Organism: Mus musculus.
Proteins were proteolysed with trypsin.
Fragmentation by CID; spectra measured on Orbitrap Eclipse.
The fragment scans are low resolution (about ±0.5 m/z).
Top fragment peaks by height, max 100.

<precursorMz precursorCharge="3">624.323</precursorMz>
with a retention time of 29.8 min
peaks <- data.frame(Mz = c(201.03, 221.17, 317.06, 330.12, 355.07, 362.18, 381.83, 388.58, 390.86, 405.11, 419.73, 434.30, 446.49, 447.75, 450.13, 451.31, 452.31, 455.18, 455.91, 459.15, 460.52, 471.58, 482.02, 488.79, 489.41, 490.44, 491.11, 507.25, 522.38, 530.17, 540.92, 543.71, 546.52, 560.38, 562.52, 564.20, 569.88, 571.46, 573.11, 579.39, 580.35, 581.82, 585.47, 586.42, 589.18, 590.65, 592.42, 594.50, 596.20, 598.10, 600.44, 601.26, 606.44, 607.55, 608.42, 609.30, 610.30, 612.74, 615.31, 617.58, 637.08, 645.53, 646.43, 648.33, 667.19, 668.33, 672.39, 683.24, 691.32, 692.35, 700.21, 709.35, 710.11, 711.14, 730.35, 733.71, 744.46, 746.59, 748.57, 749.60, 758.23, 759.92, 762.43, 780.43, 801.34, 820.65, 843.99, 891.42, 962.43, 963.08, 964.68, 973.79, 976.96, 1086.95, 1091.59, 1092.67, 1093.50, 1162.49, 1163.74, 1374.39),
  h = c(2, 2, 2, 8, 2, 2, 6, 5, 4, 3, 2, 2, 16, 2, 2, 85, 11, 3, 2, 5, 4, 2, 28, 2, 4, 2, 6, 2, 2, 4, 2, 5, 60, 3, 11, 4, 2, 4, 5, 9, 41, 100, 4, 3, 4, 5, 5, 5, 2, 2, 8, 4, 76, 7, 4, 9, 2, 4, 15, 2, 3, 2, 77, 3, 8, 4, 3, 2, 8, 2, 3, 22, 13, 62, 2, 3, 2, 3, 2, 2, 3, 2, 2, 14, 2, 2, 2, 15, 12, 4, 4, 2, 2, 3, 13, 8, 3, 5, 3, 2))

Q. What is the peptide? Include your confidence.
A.
- (tmtpro)-EGEEAAAEAEEK(tmtpro) (confidence 99%)

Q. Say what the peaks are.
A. 446.49 -> b6²⁺ | 451.31 -> y1 | 452.31 -> y1+i | 482.02 -> b7²⁺ or y6-H2O²⁺ | 546.52 -> b8²⁺ | 580.35 -> y2 | 581.82 -> b9²⁺ | 646.43 -> b10²⁺ | 709.35 -> y3 | 711.14 -> b11²⁺ | 780.43 -> y4 | 891.42 -> b6 | 962.43 -> b7 | 1091.59 -> b8 | 1092.67 -> b8+i | 1162.49 -> b9

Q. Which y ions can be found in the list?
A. y1, y2, y3 and y4.